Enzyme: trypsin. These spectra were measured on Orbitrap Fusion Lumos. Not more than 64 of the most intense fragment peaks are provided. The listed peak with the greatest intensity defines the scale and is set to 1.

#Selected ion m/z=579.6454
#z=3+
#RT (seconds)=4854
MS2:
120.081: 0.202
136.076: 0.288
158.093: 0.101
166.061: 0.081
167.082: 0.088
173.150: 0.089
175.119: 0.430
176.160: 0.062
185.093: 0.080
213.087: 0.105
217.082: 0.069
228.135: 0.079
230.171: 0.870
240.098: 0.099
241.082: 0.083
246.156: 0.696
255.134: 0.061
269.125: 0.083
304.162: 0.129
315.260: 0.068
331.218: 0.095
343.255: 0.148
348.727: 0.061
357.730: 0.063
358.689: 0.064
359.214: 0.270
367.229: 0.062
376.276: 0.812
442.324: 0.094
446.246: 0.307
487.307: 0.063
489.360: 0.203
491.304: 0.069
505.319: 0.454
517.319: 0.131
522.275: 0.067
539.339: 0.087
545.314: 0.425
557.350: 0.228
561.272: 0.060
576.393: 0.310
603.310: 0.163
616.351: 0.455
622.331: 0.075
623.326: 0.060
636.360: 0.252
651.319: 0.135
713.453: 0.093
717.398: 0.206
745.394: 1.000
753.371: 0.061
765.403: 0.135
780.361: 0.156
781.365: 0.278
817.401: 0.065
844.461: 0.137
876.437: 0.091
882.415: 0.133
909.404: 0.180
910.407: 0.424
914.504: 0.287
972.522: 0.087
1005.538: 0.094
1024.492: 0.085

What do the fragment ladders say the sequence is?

Charge 3+ and m/z 579.6454 put the neutral mass of the precursor at 1735.914 Da.

The y series is read from the C-terminus and starts from water plus a proton (19.018):
y1 376.276: +357.258 = K(+229.16)
y2 505.319: +129.043 = E
y3 636.360: +131.041 = M
y4 765.403: +129.043 = E
From the end of the y ladder to the whole peptide (MH+): 971.52 = a gap, not read here

b series, N-terminal residue first, counted from a proton (1.007):
b1 359.214: +358.207 = E with the terminal +229.16
b2 446.246: +87.032 = S
b3 545.314: +99.068 = V
b4 616.351: +71.037 = A
b5 745.394: +129.043 = E
b6 844.461: +99.067 = V
b7 972.522: +128.061 = Q

The peptide in the match is (+229.16)-ESVAEVQEMEK(+229.16), at 1735.907 Da by calculation.

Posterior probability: 99%
Fragment annotation:
mz,ion
376.276,y1
505.319,y2
636.360,y3
765.403,y4
359.214,b1
446.246,b2
545.314,b3
616.351,b4
745.394,b5
844.461,b6
972.522,b7
487.307,y2-18
876.437,y5-17
331.218,a1
517.319,a3
717.398,a5
230.171,whole tag
Likely co-fragmented peptide: (+229.16)-EYEEEIHSLK(+229.16) (3+), giving y2 489.360, b2 522.275, y3 576.393, b3 651.319, y4 713.453, b4 780.361, b5 909.404